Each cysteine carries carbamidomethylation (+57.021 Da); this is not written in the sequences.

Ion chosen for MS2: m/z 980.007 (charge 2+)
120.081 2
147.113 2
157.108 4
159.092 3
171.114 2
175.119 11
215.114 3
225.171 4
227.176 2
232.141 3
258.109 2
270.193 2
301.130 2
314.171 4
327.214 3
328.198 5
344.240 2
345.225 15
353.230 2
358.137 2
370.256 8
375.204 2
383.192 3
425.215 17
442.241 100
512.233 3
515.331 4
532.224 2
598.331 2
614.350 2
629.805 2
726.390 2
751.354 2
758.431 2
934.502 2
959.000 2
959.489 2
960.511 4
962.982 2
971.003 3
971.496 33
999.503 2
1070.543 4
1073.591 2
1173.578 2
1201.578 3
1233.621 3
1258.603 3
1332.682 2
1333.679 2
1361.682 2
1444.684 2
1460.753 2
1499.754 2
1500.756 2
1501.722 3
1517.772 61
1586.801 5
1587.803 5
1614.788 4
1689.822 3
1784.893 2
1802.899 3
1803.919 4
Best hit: RLGN(+0.98)GVQCLAMGWGLLGR - very high
Molecular formula: C84H139N27O23S2 | Calculated monoisotopic mass: 1957.9979 Da | Matched intensity: 84% | Taxon: Homo sapiens
Identified fragments: y1-H2O 157.108, W immonium 159.092, internal LG 171.114, y1 175.119, y2-NH3 215.114, internal LL 227.176, y2 232.141, b2 270.193, internal GWG 301.130, b3 327.214, y3-NH3 328.198, y3 345.225, b4-NH3 425.215, b4 442.241, y5 515.331, b6 598.331, b12++ 629.805, b7 726.390, b14++ 751.354, y7 758.431, y9 960.511, precursor-H2O++ 971.003, precursor-NH3++ 971.496, b9 999.503, b10 1070.543, y10 1073.591, b11 1201.578, y11 1233.621, b12 1258.603, y12 1361.682, b13 1444.684, y13 1460.753, y14-NH3 1500.756, y14 1517.772, a15 1586.801, a15 isotope 1587.803, b15 1614.788, y16 1689.822, b17 1784.893, y17 1802.899

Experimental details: Sample organism: Homo sapiens. The sample was digested using trypsin. Fragmentation | HCD.